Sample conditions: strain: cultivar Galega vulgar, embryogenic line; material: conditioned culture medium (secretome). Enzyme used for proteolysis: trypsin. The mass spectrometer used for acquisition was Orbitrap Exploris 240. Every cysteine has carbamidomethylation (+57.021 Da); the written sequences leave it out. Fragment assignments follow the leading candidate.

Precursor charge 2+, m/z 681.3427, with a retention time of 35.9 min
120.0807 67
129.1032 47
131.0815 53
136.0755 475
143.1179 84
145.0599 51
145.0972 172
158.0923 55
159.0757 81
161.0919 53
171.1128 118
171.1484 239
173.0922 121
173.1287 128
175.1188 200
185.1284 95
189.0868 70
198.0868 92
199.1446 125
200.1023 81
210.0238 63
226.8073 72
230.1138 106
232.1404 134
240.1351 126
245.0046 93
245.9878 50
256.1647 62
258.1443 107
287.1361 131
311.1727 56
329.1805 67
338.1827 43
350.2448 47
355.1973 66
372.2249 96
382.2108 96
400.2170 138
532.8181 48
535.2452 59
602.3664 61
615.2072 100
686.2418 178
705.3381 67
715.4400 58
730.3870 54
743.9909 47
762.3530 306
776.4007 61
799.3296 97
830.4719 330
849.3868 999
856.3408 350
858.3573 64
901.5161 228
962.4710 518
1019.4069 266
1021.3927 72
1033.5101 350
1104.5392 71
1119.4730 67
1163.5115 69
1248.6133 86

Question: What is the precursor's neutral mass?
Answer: A neutral mass of 1360.671 Da follows from (m/z − 1.00728) × 2.

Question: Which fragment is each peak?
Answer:
  849.3868 y7
  962.4710 y8
  136.0755 immonium Y
  1033.5101 y9
  762.3530 y6
  175.1188 y1
  400.2170 b5
  287.1361 internal GSAA
  240.1351 b3-H2O
  171.1128 b2
  258.1443 b3
  230.1138 internal SAA
  382.2108 b5-H2O
  372.2249 a5
  185.1284 internal AI
  1248.6133 y12
  143.1179 a2
  159.0757 internal SA
  1104.5392 y10
  705.3381 y5
  329.1805 b4
  120.0807 immonium F
  256.1647 internal AAI
  311.1727 b4-H2O
  158.0923 y1-NH3
  131.0815 internal SA-CO
  145.0599 internal GS
  338.1827 y2

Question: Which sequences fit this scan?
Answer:
  LGSAAISGGYFYR [99%]

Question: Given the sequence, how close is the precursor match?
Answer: Theoretical m/z 681.3461; mass error -4.9 ppm.